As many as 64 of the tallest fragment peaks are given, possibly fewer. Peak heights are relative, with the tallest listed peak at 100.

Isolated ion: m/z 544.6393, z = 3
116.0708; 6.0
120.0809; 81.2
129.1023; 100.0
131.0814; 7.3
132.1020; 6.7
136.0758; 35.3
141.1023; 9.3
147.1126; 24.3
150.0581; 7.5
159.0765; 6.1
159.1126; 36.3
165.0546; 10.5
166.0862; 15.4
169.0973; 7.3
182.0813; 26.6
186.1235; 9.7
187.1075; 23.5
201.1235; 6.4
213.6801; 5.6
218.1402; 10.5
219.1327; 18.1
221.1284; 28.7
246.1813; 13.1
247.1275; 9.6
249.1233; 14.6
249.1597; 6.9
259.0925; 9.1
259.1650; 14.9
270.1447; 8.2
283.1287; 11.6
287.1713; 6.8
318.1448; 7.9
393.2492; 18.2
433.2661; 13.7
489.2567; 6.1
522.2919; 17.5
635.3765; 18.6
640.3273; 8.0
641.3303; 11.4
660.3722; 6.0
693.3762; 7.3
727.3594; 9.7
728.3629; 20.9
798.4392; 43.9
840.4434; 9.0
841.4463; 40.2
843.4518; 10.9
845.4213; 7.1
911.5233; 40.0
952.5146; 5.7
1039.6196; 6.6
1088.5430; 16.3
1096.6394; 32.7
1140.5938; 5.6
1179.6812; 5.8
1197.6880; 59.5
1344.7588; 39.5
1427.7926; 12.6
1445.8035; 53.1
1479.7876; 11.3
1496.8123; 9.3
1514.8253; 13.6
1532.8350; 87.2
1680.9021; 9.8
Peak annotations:
120.0809  F immonium
129.1023  y1-H2O
131.0814  internal TG-CO
136.0758  Y immonium
147.1126  y1
159.0765  internal TG
159.1126  a2
169.0973  b2-H2O
186.1235  internal GK
187.1075  b2
221.1284  internal TF-CO
246.1813  y2
249.1233  internal TF
270.1447  b3-H2O
287.1713  internal TGK
393.2492  y3
522.2919  y4
635.3765  y5
798.4392  y6
911.5233  y7
1039.6196  y8
1096.6394  y9
1179.6812  y10-H2O
1197.6880  y10
1344.7588  y11
1427.7926  y12-H2O
1445.8035  y12
1514.8253  y13-H2O
1532.8350  y13
Match: VSTFTGKLYIEFVK, probability 99%
Elemental formula: C79H122N16O21
Calculated monoisotopic mass: 1630.8970 Da
Precursor mass error: -0.6 ppm
Share of listed intensity explained: 69%
Backbone bonds with an ion: 13 of 13
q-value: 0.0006
Source protein: Malectin (MLEC, Q14165)
Location: 184-197
Organism: Homo sapiens

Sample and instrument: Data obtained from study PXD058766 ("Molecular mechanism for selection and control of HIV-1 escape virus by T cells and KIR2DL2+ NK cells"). The study covers Homo sapiens and Human immunodeficiency virus 1. Note that the peptides were measured with no protease digestion. Instrument: Q Exactive HF.